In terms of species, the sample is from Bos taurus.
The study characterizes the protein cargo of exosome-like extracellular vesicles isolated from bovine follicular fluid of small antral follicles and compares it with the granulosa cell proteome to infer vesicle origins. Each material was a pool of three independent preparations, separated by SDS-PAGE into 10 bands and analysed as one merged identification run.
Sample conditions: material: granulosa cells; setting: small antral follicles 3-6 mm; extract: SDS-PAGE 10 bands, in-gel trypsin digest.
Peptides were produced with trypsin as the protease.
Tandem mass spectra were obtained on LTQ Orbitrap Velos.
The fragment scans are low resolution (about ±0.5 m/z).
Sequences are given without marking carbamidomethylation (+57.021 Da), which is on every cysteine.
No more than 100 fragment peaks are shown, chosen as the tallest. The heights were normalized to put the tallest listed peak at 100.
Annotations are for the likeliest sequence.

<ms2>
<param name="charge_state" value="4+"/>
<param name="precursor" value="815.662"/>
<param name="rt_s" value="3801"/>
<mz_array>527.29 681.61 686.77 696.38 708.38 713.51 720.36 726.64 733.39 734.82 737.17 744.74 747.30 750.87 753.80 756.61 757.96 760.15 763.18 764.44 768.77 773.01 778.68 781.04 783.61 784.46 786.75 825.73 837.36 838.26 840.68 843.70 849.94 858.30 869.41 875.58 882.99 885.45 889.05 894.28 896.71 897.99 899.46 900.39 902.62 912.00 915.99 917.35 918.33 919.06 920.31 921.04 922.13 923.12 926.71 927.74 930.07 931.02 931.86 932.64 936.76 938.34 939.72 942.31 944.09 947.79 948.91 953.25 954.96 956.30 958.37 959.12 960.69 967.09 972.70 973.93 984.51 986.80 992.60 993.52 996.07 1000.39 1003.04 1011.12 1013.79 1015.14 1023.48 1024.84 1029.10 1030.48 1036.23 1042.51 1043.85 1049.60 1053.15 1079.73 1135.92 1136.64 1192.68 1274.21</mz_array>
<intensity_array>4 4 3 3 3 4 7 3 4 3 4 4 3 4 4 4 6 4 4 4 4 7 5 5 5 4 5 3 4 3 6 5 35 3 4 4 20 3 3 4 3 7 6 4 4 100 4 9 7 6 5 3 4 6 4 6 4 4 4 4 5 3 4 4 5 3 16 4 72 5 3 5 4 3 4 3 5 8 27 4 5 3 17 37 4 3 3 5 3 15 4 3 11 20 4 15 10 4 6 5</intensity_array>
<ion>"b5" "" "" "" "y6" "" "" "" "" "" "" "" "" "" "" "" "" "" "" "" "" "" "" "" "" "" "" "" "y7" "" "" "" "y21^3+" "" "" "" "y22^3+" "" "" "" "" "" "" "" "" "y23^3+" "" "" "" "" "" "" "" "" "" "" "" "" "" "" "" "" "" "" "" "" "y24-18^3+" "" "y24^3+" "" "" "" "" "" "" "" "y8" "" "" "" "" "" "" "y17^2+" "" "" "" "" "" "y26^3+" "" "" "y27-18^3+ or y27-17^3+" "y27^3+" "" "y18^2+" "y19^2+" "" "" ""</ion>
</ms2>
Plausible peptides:
1. LGNLESVYIIHPEDVAHLFKFEGSYPER: 99%
Chemical formula: C151H223N37O44; Calculated monoisotopic mass: 3258.6350 Da; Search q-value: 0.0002; From protein: Cholesterol side-chain cleavage enzyme, mitochondrial (CYP11A1, P00189); Protein positions: 93-120